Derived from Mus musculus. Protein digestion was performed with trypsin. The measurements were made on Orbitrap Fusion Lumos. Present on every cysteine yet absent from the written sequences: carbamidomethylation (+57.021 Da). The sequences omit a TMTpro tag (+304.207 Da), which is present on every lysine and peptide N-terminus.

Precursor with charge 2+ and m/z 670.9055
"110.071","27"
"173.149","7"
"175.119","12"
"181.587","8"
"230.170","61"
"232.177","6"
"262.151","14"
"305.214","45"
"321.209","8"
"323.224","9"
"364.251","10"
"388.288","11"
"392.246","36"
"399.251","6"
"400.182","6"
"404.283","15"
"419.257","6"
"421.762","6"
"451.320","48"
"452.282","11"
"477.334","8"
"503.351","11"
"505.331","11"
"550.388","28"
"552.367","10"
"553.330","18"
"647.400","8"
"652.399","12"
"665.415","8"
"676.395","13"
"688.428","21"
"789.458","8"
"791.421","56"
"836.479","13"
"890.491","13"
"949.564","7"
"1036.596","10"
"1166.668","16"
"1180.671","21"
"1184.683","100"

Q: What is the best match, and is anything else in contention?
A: SLGNDVK (confidence 99%)

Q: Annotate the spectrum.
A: whole tag (305.214), a1 (364.251), b1 (392.246), internal-LGND (400.182), y1 (451.320), a2 (477.334), b2 (505.331), y2 (550.388), y3-H2O (647.400), y3 (665.415), b4 (676.395), b5 (791.421), y5 (836.479), b6 (890.491), y6 (949.564)

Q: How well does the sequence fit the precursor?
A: Using the theoretical m/z of 670.9051, one obtains an error of +0.6 ppm.